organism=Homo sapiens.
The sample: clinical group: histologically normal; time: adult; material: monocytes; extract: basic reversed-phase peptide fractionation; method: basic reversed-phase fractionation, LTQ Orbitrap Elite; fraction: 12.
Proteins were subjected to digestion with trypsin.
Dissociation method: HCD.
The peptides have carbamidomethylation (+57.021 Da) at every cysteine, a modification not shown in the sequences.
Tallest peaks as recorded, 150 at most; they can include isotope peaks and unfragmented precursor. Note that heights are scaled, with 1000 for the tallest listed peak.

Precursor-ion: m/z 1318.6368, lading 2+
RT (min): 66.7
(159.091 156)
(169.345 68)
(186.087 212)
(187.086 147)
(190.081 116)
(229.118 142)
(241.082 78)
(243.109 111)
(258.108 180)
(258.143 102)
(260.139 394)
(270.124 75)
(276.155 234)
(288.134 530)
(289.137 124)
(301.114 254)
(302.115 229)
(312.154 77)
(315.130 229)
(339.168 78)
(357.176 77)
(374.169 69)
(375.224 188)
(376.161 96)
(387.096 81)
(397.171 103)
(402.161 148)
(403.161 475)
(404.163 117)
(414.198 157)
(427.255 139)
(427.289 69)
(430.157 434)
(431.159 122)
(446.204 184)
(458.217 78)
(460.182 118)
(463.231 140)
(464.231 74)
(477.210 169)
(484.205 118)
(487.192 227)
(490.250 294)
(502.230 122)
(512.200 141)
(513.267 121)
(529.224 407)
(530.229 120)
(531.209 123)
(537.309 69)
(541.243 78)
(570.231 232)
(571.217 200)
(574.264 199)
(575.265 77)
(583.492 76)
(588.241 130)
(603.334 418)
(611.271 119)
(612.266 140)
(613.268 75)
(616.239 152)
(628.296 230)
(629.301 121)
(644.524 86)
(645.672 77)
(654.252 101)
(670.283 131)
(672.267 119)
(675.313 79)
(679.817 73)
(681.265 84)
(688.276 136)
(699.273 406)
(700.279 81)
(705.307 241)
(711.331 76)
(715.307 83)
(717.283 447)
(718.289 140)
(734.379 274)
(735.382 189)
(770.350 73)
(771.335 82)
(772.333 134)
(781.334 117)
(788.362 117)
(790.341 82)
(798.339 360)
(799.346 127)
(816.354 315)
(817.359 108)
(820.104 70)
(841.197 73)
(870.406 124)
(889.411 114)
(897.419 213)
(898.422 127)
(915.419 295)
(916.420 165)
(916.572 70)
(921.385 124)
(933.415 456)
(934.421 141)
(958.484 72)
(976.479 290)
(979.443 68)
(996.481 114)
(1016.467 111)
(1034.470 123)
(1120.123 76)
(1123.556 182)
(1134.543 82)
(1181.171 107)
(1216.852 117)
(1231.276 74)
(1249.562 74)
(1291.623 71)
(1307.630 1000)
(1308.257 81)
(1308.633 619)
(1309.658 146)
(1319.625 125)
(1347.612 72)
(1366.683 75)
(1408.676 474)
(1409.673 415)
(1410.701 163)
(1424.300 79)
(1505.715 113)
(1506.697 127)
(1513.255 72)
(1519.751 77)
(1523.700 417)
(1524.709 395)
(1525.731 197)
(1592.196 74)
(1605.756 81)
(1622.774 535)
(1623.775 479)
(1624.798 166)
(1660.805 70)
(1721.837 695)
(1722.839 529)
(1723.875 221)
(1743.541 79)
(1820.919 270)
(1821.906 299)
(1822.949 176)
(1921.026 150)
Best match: TWDGQEVVVVDTPSFNQMLDVEK
Conf.: 0.99
Other possibilities: nothing close
PTMs: none; Formula: C116H178N28O40S; Mass error: +4.3 ppm; Intensity explained: 62%; Bond coverage: 17 of 22; Taxon: Homo sapiens
Fragment ions: Imm-W 159.091, int. GQ 186.087, int. EV 229.118, int. NQ 243.109, int. QE 258.108, y2-H2O 258.143, a2 260.139, b2-H2O 270.124, y2 276.155, b2 288.134, b2 isotope 289.137, int. DGQ 301.114, int. WD 302.115, int. GQE 315.130, int. QEV-H2O 339.168, int. QEV 357.176, y3 375.224, b3 403.161, b3 isotope 404.163, int. GQEV 414.198, int. EVVV 427.255, int. DGQE 430.157, int. DGQE isotope 431.159, int. PSFN 446.204, b4 460.182, int. SFNQ 477.210, int. WDGQ 487.192, y4 490.250, b5-H2O 570.231, b5-NH3 571.217, int. PSFNQ 574.264, int. PSFNQ isotope 575.265, b5 588.241, y5 603.334, b6-H2O 699.273, b6-H2O isotope 700.279, int. PSFNQM 705.307, b6 717.283, b6 isotope 718.289, y6 734.379, y6 isotope 735.382, a7 788.362, b7-H2O 798.339, b7-H2O isotope 799.346, b7 816.354, b7 isotope 817.359, b8 915.419, b8 isotope 916.420, y8 976.479, b9-H2O 996.481, y11 1307.630, y11 isotope 1308.633, y12 1408.676, y12 isotope 1409.673, y13 1523.700, y13 isotope 1524.709, y14-NH3 1605.756, y14 1622.774, y14 isotope 1623.775, y15 1721.837, y15 isotope 1722.839, y16 1820.919